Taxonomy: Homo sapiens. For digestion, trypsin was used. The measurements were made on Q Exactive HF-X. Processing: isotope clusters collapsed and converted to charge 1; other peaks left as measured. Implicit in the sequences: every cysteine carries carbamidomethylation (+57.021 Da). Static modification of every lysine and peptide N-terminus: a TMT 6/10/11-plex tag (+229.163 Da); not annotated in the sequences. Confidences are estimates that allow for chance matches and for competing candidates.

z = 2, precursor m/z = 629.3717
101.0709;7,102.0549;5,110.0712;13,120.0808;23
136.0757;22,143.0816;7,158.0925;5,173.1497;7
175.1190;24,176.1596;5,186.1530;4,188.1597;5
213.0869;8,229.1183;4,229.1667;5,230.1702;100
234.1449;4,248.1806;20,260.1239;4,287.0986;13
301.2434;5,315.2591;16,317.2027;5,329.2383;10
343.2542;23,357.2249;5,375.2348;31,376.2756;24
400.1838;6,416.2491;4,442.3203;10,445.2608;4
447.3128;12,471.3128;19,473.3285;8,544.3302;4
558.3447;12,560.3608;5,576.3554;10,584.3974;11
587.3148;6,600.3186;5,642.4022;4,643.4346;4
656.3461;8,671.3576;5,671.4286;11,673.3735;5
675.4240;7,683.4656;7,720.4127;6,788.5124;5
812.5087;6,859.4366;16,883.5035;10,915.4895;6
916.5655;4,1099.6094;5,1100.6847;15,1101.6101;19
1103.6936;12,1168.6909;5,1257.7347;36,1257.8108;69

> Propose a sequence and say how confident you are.
IQSLPDLSR
Match probability: 99%
Also possible: none in contention

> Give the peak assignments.
- 230.1702: whole tag
- 1257.7347: precursor
- 375.2348: y3
- 175.1190: y1
- 343.2542: b1
- 471.3128: b2
- 315.2591: a1
- 558.3447: b3
- 671.4286: b4
- 883.5035: b6
- 101.0709: imm(Q)
- 915.4895: y8
- 587.3148: y5
- 158.0925: y1-NH3
- 357.2249: y3-H2O
- 643.4346: a4